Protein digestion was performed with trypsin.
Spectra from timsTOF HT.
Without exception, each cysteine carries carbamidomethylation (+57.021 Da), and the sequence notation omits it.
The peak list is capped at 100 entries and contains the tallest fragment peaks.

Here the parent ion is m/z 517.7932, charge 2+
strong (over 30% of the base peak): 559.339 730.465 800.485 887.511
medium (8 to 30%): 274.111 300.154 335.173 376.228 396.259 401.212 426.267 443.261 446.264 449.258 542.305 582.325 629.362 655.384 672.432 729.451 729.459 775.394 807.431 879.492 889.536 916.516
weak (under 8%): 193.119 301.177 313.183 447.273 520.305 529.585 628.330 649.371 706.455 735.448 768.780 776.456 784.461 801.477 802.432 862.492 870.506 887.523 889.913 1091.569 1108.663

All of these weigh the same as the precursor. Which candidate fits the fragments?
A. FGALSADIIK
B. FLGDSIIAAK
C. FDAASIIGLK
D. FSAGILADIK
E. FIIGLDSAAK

Chosen: D (FSAGILADIK).

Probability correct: 99%
Explained peaks: [(446.26, "y4"), (559.34, "y5"), (672.43, "y6"), (729.45, "y7"), (800.49, "y8"), (887.52, "y9"), (775.39, "b8"), (870.51, "y9-17"), (300.15, "int. LAD")]